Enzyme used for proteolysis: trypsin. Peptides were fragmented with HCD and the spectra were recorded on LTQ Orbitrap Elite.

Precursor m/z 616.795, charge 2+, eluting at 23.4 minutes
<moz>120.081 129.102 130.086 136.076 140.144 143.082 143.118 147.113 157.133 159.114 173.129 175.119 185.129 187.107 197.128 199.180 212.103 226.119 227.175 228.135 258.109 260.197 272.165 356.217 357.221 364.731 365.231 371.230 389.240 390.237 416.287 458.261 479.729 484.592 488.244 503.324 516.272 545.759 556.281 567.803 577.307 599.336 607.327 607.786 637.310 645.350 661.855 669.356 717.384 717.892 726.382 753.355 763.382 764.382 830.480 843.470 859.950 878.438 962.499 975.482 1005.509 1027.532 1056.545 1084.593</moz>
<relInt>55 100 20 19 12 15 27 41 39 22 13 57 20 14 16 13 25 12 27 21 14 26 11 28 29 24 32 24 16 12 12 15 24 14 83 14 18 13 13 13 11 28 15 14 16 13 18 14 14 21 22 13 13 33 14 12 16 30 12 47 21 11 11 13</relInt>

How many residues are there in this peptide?
11 residues in total.

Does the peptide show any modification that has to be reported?
Negative.

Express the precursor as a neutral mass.
1231.575 Da, calculated as (m/z − 1.00728) × 2.

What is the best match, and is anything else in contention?
AADPNFTGFHR (99%)

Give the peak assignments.
175.119 y1 +R; 516.272 y4 +GFH; 764.382 y6 +FT; 975.482 y8 +PN; 488.244 y8^2; 545.759 y9^2 +D; 143.082 b2 +AA; 258.109 b3 +D; 479.729 y8-NH3^2; 607.786 p-H2O^2; 120.081 F immonium

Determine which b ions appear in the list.
b2 and b3.

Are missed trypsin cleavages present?
No missed cleavages.

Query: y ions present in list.
y1, y4, y6, y8 and y9.